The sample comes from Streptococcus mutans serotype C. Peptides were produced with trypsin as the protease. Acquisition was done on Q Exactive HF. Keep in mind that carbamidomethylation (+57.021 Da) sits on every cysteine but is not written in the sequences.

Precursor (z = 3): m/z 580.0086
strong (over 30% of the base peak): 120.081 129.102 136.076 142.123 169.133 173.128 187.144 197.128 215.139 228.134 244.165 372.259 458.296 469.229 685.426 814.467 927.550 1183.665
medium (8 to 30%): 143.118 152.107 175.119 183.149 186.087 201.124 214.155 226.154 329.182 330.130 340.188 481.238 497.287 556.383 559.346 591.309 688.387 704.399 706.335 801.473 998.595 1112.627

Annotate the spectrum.
244.165 → y2 +PK
372.259 → y3 +K
556.383 → y5 +AL
685.426 → y6 +E
814.467 → y7 +E
927.550 → y8 +L
998.595 → y9 +A
1112.627 → y10 +N
1183.665 → y11 +A
215.139 → b2 +LT
129.102 → y1-H2O
226.154 → y2-H2O
704.399 → y13-NH3(2+)
197.128 → b2-H2O
187.144 → a2
173.128 → internal-TV-CO
186.087 → internal-AN
201.124 → internal-TV
228.134 → internal-VQ
329.182 → internal-TVQ
330.130 → internal-EEA

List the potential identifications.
{"LTVQIANALEEALKPK": 0.99}

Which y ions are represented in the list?
y2, y3, y5, y6, y7, y8, y9, y10 and y11.

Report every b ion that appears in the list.
b2.

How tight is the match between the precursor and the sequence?
+0.2 ppm, based on a calculated m/z of 580.0085.